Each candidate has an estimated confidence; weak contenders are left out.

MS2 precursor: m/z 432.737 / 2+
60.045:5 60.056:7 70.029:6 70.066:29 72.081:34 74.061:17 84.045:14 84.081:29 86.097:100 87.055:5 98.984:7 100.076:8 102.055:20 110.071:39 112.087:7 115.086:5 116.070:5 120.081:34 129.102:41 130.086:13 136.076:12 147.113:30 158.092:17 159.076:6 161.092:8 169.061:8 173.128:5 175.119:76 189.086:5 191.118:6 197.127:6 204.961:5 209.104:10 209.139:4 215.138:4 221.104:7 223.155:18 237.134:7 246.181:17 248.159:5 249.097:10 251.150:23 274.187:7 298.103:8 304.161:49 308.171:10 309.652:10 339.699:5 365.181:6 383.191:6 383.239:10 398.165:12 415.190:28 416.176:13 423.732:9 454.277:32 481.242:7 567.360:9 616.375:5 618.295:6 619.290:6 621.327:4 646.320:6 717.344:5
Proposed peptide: [Gln->pyro-Glu]-QHTQIVR
Match probability: 45%
Other possibilities: none found
Annotated peaks: 72.08 (V immonium) | 74.06 (T immonium) | 84.05 (a1) | 86.10 (L/I immonium) | 110.07 (H immonium) | 112.09 (R-NH3 immonium) | 158.09 (y1-NH3) | 175.12 (y1) | 221.10 (a2) | 249.10 (b2) | 274.19 (y2) | 423.73 (p-H2O^2) | 616.38 (y5)

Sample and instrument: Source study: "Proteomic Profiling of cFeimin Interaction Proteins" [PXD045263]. Origin (species): Homo sapiens. Sample details: strain: HSkMC; material: skeletal muscle cells; genotype: overexpression of Flag-tagged cFeimin; treatment: adenoviral infection; bait Flag-cFeimin; time: 48 h differentiation; extract: anti-Flag (DYKDDDK) agarose pull-down; fraction: gel region 75-150 kDa. The protease used was trypsin. Instrument used: Orbitrap Fusion. Fragmentation used: HCD.